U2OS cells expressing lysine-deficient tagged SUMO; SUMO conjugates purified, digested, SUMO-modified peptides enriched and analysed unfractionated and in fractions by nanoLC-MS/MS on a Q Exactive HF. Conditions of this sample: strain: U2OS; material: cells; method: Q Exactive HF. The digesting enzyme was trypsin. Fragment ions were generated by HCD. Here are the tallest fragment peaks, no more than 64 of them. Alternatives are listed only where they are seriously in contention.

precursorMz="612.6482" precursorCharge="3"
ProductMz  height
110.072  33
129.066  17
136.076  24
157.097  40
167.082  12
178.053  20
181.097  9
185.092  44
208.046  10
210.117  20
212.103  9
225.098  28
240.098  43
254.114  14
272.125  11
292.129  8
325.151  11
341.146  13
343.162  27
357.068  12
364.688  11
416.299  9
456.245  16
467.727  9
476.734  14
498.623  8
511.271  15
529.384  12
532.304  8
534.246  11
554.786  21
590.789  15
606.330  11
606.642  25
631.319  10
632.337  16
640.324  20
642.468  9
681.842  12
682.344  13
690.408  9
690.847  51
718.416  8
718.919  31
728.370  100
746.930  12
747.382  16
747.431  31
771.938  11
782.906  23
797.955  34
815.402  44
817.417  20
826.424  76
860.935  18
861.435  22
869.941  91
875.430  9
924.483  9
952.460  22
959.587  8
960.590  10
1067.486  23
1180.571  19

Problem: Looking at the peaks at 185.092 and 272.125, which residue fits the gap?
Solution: The gap equals 87.033 and corresponds to serine (S), which has a residue mass of 87.032.

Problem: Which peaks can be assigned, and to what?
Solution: 631.32: y(6) | 728.37: y(7) +P | 364.69: y(7) 2+ | 815.40: y(8) +S | 952.46: y(9) +H | 476.73: y(9) 2+ | 1067.49: y(10) +D | 534.25: y(10) 2+ | 1180.57: y(11) +I | 590.79: y(11) 2+ | 640.32: y(12) 2+ +V | 690.85: y(13) 2+ +T | 747.38: y(14) 2+ +I | 782.91: y(15) 2+ +A | 826.42: y(16) 2+ +S | 869.94: y(17) 2+ +S | 185.09: b(2) +PS | 272.13: b(3) +S | 343.16: b(4) +A | 456.25: b(5) +I | 511.27: b(10) 2+ | 554.79: b(11) 2+ +S | 467.73: y(9)-H2O 2+ | 681.84: y(13)-H2O 2+ | 817.42: y(16)-H2O 2+ | 860.94: y(17)-H2O 2+ | 861.44: y(17)-NH3 2+ | 167.08: b(2)-H2O | 254.11: b(3)-H2O | 325.15: b(4)-H2O | 157.10: a(2) | 606.64: precursor-H2O 3+ | 225.10: int. HS | 110.07: imm(H) | 682.34: y(13)-H2O 2+ isotope

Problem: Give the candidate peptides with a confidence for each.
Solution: PSSAITVIDHSPANSSPR
P(correct): 99%

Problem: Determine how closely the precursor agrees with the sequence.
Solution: Error +3.0 ppm vs. calculated m/z 612.6464.

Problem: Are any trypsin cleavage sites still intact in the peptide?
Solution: Count: 0.

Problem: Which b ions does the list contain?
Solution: b2, b3, b4, b5, b10 and b11.